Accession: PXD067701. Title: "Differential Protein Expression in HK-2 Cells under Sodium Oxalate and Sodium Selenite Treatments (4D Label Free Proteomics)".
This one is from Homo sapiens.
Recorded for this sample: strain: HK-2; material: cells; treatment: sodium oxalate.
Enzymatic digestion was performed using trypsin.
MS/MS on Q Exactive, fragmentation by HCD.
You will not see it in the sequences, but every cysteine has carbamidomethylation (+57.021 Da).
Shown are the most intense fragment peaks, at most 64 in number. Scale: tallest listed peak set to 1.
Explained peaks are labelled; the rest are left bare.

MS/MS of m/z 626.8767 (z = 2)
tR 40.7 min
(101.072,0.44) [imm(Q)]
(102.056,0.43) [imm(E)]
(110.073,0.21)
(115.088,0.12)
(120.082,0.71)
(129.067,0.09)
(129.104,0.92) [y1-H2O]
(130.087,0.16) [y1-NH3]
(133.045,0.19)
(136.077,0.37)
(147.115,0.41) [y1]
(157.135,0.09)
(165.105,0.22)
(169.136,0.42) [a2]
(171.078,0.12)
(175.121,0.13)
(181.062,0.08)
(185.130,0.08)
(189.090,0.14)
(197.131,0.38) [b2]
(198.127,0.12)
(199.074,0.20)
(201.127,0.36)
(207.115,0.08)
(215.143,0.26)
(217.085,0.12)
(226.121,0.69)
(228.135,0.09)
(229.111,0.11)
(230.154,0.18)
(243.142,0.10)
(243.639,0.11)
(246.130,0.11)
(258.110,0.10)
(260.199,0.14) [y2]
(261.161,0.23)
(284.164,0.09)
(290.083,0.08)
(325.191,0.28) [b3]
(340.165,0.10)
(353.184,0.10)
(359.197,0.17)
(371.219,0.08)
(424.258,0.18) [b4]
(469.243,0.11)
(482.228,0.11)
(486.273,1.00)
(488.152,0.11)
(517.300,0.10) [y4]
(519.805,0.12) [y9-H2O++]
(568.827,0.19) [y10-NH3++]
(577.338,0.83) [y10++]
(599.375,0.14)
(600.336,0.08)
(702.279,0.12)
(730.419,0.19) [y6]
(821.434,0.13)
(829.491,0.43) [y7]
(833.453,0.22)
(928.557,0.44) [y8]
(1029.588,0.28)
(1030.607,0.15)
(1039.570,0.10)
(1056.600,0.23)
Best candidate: VPQVVNVQELK
Chance of being right: 99%
Calculated mass: 1251.7187 Da; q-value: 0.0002; Order taken from the database: N6-V7, Q8-E9